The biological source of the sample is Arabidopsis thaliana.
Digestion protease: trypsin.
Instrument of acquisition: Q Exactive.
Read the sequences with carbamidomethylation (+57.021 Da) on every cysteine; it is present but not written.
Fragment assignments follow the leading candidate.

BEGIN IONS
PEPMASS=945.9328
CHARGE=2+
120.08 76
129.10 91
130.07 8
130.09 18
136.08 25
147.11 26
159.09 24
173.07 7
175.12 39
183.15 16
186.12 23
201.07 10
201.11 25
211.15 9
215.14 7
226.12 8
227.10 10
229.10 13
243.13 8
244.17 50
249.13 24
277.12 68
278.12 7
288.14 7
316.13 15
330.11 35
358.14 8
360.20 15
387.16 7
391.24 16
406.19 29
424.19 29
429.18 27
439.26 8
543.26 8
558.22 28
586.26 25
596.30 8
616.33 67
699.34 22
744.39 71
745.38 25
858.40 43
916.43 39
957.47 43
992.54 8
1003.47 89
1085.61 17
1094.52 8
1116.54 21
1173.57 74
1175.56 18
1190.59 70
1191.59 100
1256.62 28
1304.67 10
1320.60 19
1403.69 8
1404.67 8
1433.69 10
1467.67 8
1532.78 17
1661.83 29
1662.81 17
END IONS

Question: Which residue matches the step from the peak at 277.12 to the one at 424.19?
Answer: They sit 147.07 apart, and that matches phenylalanine (F) (residue mass 147.07).

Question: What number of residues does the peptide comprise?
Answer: Peptide length = 16 residues.

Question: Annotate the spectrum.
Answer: 175.12 is y1+, 406.19 is y3+, 616.33 is y5+, 744.39 is y6+, 916.43 is y8+, 1003.47 is y9+, 1116.54 is y10+, 1173.57 is y11+, 1320.60 is y12+, 1467.67 is y13+, 277.12 is b2+, 424.19 is b3+, 249.13 is a2+, 120.08 is Imm-F

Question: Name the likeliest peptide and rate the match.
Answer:
  FEFFM(ox)GLSGDQPICAR [very strong, 99%]

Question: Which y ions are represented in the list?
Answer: y1, y3, y5, y6, y8, y9, y10, y11, y12 and y13.

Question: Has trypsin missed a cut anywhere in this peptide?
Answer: Zero missed sites.

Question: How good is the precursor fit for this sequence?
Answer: +3.7 ppm, based on a calculated m/z of 945.9293.